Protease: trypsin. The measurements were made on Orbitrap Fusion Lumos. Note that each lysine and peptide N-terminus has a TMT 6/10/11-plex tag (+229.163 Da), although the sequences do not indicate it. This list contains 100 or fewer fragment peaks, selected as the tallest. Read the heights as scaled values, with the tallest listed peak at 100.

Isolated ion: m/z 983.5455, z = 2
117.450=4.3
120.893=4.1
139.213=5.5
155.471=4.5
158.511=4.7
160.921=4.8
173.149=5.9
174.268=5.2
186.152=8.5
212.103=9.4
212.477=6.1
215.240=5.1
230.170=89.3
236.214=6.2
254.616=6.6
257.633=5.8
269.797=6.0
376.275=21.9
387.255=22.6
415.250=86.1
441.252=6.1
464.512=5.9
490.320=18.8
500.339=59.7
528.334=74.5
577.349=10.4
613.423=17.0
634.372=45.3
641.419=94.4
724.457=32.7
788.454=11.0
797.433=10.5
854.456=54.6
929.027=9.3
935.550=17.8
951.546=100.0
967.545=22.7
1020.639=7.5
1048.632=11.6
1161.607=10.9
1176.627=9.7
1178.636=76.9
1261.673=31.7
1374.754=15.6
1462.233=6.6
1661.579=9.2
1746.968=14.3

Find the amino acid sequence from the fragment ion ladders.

Taking the precursor at m/z 983.5455 with its charge of 2+, we get a neutral mass of 1965.076 Da.

Start at 19.018 (water plus a proton) and follow the y series from the C-terminus:
y1 376.275: +357.257 = K(+229.16)
y2 490.320: +114.045 = N
y3 577.349: +87.029 = S
y4 634.372: +57.023 = G
y5 797.433: +163.061 = Y
y6 854.456: +57.023 = G
y7 967.545: +113.089 = L/I
y9 1178.636: +211.091 = a gap that may be N + P (this step gives no order)
The whole peptide (MH+) lies 787.45 above the last y ion, matching residues not identified by this step

b series read N-terminus first; origin at a proton (1.007):
b2 415.250: +414.243 = a gap that may be A + N, or G + Q, after taking off the terminal +229.16 (this step gives no order)
b3 528.334: +113.084 = L/I
b4 641.419: +113.085 = L/I
b5 788.454: +147.035 = M(+15.99)

These steps get as far as [414.243 Da]LLM[+15.9949][211.091 Da]LGYGSNK, leaving the gaps open. Leu and Ile weigh the same, so both are written L.

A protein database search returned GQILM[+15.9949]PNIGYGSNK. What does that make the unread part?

- [+229.1629]-GQ: calculated 414.243, observed 414.243
- PN: calculated 211.096, observed 211.091
Peptide mass: 1965.076 Da (calculated).

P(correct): 99%
Peak labels:
951.546,p-CH4SO^2+
641.419,b4
230.170,tag ion
415.250,b2
1178.636,y9
528.334,b3
500.339,a3
854.456,y6
634.372,y4
724.457,b5-CH4SO
1261.673,y10-CH4SO
967.545,y7
387.255,a2
376.275,y1
490.320,y2
935.550,b7-CH4SO
613.423,a4
1374.754,y11-CH4SO
1048.632,b8-CH4SO
788.454,b5
1161.607,y9-NH3
797.433,y5
577.349,y3
212.103,internal PN